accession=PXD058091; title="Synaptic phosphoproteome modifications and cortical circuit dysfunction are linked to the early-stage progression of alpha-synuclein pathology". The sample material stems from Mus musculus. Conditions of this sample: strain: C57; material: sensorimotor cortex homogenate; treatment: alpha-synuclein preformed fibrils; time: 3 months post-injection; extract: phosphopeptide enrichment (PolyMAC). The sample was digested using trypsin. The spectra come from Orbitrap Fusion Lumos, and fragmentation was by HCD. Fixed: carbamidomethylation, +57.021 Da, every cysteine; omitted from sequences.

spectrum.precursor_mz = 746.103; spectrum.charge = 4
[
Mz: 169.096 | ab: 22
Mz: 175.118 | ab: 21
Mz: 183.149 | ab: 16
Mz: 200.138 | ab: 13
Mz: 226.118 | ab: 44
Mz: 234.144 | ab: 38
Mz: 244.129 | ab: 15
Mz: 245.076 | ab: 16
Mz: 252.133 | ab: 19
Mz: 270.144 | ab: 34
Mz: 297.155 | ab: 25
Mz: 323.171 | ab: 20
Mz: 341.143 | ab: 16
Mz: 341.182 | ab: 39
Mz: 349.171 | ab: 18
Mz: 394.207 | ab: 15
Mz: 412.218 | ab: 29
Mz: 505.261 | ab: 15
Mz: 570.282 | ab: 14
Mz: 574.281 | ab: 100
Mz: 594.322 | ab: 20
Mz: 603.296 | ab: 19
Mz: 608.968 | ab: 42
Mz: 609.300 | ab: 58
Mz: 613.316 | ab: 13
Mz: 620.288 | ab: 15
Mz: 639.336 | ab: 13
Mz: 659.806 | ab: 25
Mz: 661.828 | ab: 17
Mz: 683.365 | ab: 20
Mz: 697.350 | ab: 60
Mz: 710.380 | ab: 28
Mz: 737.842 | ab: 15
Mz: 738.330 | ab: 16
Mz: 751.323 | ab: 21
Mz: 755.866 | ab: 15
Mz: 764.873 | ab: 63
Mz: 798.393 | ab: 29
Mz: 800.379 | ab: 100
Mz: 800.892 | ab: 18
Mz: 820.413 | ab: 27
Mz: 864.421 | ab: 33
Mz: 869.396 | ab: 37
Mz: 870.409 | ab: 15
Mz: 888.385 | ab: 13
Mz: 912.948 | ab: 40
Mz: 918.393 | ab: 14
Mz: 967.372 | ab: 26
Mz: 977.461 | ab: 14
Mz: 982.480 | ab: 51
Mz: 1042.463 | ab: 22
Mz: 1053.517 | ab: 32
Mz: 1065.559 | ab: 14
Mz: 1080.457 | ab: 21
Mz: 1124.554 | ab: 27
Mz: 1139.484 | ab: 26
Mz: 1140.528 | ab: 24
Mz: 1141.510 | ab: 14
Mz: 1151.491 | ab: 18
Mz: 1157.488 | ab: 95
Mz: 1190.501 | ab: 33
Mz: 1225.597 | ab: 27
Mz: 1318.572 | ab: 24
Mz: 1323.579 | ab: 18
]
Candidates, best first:
* KPDQTLDEDDPGAAPLKGSGTHMN(deam)DKDK - 98%
Modifications: deamidation on N24; Chemical formula: C123H197N35O49S; Theoretical neutral mass: 2980.3720 Da; Bonds covered: 15 of 27; Protein match: Basigin (Bsg, P18572); Precursor neutral mass: 2980.383 Da; Order taken from the database: K1-D3, Q4-T5, E8-D9, G12-A13, P15-L16, G18-T21, D25-K28
Ion assignments:
* 505.26 = y4
* 620.29 = y5
* 751.32 = y6
* 888.39 = y7
* 1190.50 = y11
* 659.81 = y12^2
* 764.87 = y14^2
* 800.38 = y15^2
* 864.42 = y17^2
* 912.95 = y18^2
* 608.97 = y18^3
* 341.18 = b3
* 570.28 = b5
* 683.37 = b6
* 798.39 = b7
* 1042.46 = b9
* 1157.49 = b10
* 244.13 = y2-H2O
* 755.87 = y14-H2O^2
* 1141.51 = y22-NH3^2
* 323.17 = b3-H2O
* 226.12 = b4-H2O^2
* 1139.48 = b10-H2O
* 169.10 = int(AP)
* 245.08 = int(DE)
* 297.16 = int(PGAA)
* 341.14 = int(PDQ)
* 394.21 = int(PGAAP)
* 609.30 = y18^3 isotope